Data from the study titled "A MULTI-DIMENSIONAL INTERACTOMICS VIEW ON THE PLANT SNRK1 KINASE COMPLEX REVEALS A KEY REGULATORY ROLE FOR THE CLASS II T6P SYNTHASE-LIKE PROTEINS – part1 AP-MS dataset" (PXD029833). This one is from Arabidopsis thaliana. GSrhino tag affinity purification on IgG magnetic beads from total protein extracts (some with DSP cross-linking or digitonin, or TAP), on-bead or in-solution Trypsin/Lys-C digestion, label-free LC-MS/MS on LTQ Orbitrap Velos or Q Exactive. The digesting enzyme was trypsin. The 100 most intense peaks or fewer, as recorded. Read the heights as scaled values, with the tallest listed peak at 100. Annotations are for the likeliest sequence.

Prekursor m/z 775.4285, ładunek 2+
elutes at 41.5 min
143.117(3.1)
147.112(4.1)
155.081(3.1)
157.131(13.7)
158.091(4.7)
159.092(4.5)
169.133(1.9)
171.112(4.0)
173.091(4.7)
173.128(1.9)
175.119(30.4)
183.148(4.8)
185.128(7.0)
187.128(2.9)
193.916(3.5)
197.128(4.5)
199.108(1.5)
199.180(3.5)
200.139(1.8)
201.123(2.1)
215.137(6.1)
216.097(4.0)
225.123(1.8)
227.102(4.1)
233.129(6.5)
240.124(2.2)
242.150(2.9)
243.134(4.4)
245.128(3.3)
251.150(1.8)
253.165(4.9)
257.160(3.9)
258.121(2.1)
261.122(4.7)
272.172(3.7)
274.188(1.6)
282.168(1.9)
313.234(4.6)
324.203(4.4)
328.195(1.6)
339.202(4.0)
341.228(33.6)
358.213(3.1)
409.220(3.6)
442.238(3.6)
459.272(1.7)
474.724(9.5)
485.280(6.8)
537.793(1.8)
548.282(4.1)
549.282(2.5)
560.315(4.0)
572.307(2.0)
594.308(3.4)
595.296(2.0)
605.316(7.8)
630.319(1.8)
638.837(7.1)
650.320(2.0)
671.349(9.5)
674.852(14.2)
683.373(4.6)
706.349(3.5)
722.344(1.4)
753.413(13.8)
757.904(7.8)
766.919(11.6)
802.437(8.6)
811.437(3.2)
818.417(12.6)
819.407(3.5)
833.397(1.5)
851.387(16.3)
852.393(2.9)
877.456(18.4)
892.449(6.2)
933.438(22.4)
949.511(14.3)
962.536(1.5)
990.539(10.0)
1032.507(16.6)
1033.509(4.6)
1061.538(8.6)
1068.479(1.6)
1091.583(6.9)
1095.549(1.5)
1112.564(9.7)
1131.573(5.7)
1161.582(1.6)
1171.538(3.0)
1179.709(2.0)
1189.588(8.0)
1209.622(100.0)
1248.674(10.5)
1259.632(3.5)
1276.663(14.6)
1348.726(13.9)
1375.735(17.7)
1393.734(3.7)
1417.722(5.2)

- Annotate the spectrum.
  143.117 is internal AV-CO, 157.131 is a2, 158.091 is y1-NH3, 171.112 is internal AV, 175.119 is y1, 185.128 is b2, 197.128 is internal LT-H2O, 215.137 is internal LT, 216.097 is internal TN, 225.123 is internal EL-H2O, 233.129 is internal PY-CO, 243.134 is internal EL, 257.160 is y2-NH3, 261.122 is internal PY, 274.188 is y2, 313.234 is a3, 324.203 is b3-NH3, 328.195 is y3-NH3, 341.228 is b3, 442.238 is y4-NH3, 459.272 is y4, 548.282 is y9-NH3^2+, 560.315 is y5, 594.308 is b10-H2O^2+, 605.316 is y10^2+, 630.319 is b11-NH3^2+, 638.837 is b11^2+, 650.320 is internal PYFEL, 674.852 is y11-NH3^2+, 683.373 is y11^2+, 766.919 is p-NH3^2+, 802.437 is y7, 877.456 is b7, 949.511 is y8, 990.539 is b8, 1091.583 is b9, 1095.549 is y9-NH3, 1112.564 is y9, 1209.622 is y10, 1248.674 is a11, 1259.632 is b11-NH3, 1276.663 is b11, 1375.735 is b12

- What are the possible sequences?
  ALRPYFELTNAVR
Certainty: almost certain
Other possibilities: none close